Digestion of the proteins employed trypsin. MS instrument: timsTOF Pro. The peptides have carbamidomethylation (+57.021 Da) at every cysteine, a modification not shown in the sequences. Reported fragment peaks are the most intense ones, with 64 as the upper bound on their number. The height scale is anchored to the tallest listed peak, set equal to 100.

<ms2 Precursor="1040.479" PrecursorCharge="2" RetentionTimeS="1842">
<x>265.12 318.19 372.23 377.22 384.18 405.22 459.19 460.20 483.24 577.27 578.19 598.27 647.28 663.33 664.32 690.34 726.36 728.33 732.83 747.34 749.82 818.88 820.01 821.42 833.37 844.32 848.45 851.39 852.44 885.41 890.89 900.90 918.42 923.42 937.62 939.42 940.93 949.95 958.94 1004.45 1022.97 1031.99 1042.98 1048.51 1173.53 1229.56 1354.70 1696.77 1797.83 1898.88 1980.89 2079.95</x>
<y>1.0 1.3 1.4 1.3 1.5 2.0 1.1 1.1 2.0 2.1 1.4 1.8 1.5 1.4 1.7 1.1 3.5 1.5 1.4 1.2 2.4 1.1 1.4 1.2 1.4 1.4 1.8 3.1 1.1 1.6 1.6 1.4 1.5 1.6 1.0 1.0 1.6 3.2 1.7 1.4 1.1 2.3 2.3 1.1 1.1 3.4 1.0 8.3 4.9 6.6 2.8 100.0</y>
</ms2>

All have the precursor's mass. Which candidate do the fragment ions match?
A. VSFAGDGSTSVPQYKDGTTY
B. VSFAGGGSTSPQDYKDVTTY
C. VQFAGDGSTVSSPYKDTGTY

Best fit: B
b and y ions matched in the spectrum: 8 for A, 13 for B and 4 for C.

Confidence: very strong, 99%
Peak labels: 265.12 y2-H2O; 377.22 a4; 384.18 y3; 405.22 b4; 483.24 y4; 598.27 y5; 726.36 y6; 732.83 b15-H2O(2+); 833.37 b10-H2O; 851.39 b10; 890.89 b18-NH3(2+); 940.93 b19-H2O(2+); 949.95 b19(2+); 1004.45 y8; 1031.99 precursor-NH3(2+); 1173.53 b13-H2O; 1229.56 y10; 1696.77 b17; 1797.83 b18; 1898.88 b19; 1980.89 y19; 2079.95 precursor